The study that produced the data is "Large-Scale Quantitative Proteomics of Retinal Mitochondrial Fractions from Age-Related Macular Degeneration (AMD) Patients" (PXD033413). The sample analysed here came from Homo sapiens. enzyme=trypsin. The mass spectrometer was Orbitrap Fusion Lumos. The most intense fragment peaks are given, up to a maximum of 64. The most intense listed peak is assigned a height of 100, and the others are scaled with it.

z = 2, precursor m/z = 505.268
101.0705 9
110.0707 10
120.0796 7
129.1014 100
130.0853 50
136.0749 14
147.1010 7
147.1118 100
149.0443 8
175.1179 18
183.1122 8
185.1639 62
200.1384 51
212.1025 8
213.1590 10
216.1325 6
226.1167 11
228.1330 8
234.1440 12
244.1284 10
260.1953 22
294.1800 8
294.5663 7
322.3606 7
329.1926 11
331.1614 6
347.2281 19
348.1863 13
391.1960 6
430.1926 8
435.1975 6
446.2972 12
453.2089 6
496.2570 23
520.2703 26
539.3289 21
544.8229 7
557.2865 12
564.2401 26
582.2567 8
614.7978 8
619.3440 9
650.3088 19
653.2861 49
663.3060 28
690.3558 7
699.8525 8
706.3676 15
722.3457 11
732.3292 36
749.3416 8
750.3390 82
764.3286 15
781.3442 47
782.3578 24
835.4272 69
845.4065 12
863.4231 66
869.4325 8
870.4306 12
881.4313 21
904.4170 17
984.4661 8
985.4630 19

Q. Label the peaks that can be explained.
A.
* 147.11 = y1 +K
* 260.20 = y2 +L
* 347.23 = y3 +S
* 446.30 = y4 +V
* 690.36 = y6 +DE
* 435.20 = b3 +YRD
* 564.24 = b4 +E
* 663.31 = b5 +V
* 750.34 = b6 +S
* 863.42 = b7 +L
* 129.10 = y1-H2O
* 130.09 = y1-NH3
* 732.33 = b6-H2O
* 845.41 = b7-H2O
* 722.35 = a6
* 835.43 = a7
* 496.26 = prec-H2O^2
* 136.07 = imm. Y

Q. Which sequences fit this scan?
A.
- YRDEVSLK	99%

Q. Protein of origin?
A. Disheveled-associated activator of morphogenesis 1 (DAAM1, Q9Y4D1), residues 271 to 278.